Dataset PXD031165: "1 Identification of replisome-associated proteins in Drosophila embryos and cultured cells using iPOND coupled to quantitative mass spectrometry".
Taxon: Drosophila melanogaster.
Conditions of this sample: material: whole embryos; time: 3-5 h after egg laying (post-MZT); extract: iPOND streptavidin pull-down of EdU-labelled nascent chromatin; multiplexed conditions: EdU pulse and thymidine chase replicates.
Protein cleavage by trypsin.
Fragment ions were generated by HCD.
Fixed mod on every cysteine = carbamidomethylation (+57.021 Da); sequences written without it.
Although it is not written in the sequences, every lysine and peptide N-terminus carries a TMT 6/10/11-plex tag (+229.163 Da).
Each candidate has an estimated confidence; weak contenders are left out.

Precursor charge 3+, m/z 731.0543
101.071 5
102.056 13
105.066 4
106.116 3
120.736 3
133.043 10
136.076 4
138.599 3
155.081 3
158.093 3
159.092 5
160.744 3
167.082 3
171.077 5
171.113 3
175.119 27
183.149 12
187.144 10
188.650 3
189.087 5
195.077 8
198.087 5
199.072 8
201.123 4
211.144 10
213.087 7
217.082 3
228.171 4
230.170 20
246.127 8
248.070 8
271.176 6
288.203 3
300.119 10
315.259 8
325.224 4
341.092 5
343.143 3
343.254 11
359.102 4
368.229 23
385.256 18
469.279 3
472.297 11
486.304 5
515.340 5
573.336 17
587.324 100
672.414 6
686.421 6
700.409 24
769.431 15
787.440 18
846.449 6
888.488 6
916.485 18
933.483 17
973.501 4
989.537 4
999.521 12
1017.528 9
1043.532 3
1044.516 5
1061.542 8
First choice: LEDISETIQSCLSTPLR [99%]
Mods: only the fixed ones
Formula: C90[13C]4H160N23[15N]O33S
Monoisotopic mass: 2190.1405 Da
Explained intensity: 81%
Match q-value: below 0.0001
Protein: Serine/threonine-protein phosphatase 4 regulatory subunit 3 (flfl, Q9VFS5)
Observed mass: 2190.141 Da
Identified fragments:
  101.071 immonium Q
  102.056 immonium E
  133.043 immonium C(cam)
  158.093 y1-NH3+
  171.077 int. ST-H2O
  175.119 y1+
  183.149 int. PL-CO
  189.087 int. ST
  199.072 int. SE-H2O
  201.123 int. IS
  211.144 int. PL
  217.082 int. SE
  230.170 intact tag
  248.070 int. SC
  271.176 y2-NH3+
  288.203 y2+
  315.259 a1+
  343.254 b1+
  368.229 y3-NH3+
  385.256 y3+
  469.279 y4-NH3+
  472.297 b2+
  486.304 y4+
  573.336 y5+
  587.324 b3+
  672.414 a4+
  686.421 y6+
  700.409 b4+
  769.431 b5-H2O+
  787.440 b5+
  846.449 y7+
  888.488 a6+
  916.485 b6+
  933.483 y8+
  989.537 a7+
  999.521 b7-H2O+
  1017.528 b7+
  1043.532 y9-H2O+
  1044.516 y9-NH3+
  1061.542 y9+